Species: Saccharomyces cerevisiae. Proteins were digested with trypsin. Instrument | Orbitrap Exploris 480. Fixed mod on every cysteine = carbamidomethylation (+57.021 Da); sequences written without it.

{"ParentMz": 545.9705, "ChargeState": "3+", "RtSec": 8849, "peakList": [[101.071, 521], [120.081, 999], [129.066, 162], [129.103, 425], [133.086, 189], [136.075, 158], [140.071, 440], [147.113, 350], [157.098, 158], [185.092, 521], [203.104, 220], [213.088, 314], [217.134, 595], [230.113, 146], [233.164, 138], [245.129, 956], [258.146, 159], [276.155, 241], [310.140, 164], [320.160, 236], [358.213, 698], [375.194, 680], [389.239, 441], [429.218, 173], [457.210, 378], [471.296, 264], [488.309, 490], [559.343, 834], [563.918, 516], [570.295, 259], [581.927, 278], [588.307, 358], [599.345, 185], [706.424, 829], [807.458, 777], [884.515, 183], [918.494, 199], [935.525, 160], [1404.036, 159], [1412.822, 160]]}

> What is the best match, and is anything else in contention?
ETPFLLQTFAVLEK
Confidence: 0.99

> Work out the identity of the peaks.
immonium F at 120.081, internal PF at 245.129, y5 at 559.343, y6 at 706.424, y7 at 807.458, internal PFL at 358.213, internal PF-28 at 217.134, immonium Q at 101.071, y4 at 488.309, y3 at 389.239, y1-18 at 129.103, b4-18 at 457.210, b5 at 588.307, y1 at 147.113, b2-18 at 213.088, internal PFLL at 471.296, b5-18 at 570.295, y2 at 276.155, internal TFA at 320.160, a2 at 203.104, y8-17 at 918.494, b3-18 at 310.140, y8 at 935.525, y2-18 at 258.146, internal QT at 230.113

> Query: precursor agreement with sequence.
With a calculated m/z of 545.9713, the error comes to -1.4 ppm.

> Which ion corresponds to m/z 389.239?
At m/z 389.239 the ion is y3, which denotes the last 3 residues (LEK), charge 1+.

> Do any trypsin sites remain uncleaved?
None.

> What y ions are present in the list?
y1, y2, y3, y4, y5, y6, y7 and y8.